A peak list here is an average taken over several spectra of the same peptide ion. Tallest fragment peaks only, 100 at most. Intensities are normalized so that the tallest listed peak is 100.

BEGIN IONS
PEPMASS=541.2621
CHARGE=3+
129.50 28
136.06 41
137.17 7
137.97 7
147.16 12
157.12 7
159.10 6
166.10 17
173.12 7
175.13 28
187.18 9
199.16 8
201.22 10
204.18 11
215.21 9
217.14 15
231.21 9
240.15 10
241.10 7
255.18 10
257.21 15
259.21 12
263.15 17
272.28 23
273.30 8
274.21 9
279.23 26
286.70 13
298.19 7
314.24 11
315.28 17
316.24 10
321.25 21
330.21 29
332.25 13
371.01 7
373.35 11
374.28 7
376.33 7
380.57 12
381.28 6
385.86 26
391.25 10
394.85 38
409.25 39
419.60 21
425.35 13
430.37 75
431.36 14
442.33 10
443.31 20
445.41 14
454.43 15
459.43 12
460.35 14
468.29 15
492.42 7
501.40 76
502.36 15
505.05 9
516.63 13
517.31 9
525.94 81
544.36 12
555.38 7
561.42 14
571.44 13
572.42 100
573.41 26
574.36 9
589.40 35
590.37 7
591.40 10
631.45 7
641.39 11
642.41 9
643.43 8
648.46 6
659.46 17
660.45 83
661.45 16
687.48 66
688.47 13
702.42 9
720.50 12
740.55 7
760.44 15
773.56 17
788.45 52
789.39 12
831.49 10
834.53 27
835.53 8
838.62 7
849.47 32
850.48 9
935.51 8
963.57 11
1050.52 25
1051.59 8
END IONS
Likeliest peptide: DRHYSEFDAAGVVR
How sure: 0.99
Monoisotopic mass: 1620.7645 Da | Intensity explained: 54% | Backbone bonds with an ion: 11 of 13 | Residues the ladder does not order: D1-R2, Y4-S5
What each peak is: imm(Y) = 136.06, y1-H2O = 157.12, y1 = 175.13, b2-NH3 = 255.18, y2-NH3 = 257.21, b2 = 272.28, y2 = 274.21, b4²⁺ or y6²⁺ = 286.70, b5²⁺ = 330.21, y3 = 373.35, a3 = 381.28, b3-H2O = 391.25, b6²⁺ = 394.85, b3 = 409.25, y4 = 430.37, y4 13C = 431.36, b7²⁺ = 468.29, y5 = 501.40, y5 13C = 502.36, b8²⁺ or y10²⁺ = 525.94, a4 = 544.36, b9²⁺ = 561.42, y6 = 572.42, y6 13C = 573.41, a5 = 631.45, b5-H2O = 641.39, b5 = 659.46, y7 = 687.48, y7 13C = 688.47, a6 = 760.44, b6 = 788.45, b6 13C = 789.39, y8 = 834.53, y8 13C = 835.53, b7 = 935.51, y9 = 963.57, b8 or y10 = 1050.52

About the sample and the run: Sampled organism(s): Zea mays. How were the ions fragmented? By HCD. MS2 resolution: low (0.5 m/z tolerance).